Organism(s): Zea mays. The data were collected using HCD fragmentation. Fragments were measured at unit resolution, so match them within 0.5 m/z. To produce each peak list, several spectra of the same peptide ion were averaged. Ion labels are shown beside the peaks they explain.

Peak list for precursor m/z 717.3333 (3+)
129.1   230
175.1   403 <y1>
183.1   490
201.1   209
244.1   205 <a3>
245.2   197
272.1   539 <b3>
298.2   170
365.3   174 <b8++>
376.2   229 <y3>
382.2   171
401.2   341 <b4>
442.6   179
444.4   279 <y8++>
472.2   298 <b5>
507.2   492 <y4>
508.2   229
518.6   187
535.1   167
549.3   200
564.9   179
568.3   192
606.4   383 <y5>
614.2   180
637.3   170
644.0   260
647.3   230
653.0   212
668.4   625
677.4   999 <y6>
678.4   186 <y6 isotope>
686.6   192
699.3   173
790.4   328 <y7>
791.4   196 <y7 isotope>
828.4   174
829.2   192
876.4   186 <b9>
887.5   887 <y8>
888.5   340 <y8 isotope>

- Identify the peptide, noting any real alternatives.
  DGVEALGSM[Oxidation]GNDTPLAVMSNR
How sure: high
Other candidates: -

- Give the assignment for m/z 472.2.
  Ion: b5. m/z: 472.2. Corresponds to the first 5 residues (DGVEA), charge 1+.

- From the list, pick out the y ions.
  y1, y3, y4, y5, y6, y7 and y8.

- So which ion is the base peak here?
  The peak at m/z 677.4 is the ion y6, which here means the last 6 residues (AVMSNR), charge 1+.

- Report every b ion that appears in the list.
  b3, b4, b5, b8 and b9.